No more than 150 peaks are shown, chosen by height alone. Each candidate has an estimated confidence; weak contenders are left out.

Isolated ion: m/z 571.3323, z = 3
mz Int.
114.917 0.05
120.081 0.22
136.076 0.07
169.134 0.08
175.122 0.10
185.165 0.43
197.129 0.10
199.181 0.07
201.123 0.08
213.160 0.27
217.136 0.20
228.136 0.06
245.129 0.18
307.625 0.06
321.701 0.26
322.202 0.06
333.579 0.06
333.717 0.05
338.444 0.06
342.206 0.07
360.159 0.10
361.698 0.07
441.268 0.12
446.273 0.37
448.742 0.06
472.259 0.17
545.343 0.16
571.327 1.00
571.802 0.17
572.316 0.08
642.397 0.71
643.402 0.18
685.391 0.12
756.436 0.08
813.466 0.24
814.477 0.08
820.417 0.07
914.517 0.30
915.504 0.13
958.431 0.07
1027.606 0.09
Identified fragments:
y1 +R	175.122
y4 +ATV	446.273
y5 +V	545.343
y6 +P	642.397
y6^2+	321.701
y7 +N	756.436
y8 +G	813.466
y9 +T	914.517
y10 +I	1027.606
b2 +VL	213.160
b4 +ID	441.268
b6 +PF	685.391
y9-18^2+	448.742
a2	185.165
PV-28 internal	169.134
PV internal	197.129
TV internal	201.123
PF-28 internal	217.136
PF internal	245.129
LID internal	342.206
DPF internal	360.159
immonium F	120.081
y6^2+ 13C	322.202
y6 13C	643.402
Plausible peptides:
* VLIDPFITGNPVATVR (confident, 99%)
Chemical formula: C79H130N20O22
Error: +4.8 ppm
Matched intensity: 66%
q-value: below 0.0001
Protein: UPF0173 metal-dependent hydrolase SAMN02745219_00930 (SAMN02745219_00930, A0A1M6DIU6)
Position in protein: 19-34
Observed mass: 1710.975 Da
Order not fixed by the main ion series: V1-L2, I3-D4, P5-F6, A13-V15

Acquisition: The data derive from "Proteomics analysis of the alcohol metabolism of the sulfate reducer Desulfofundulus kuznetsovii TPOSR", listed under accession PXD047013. Sample from Desulfofundulus sp. TPOSR. Enzymatic digestion was performed using trypsin. The fragmentation method was HCD, and the measurements were made on Orbitrap Exploris 480.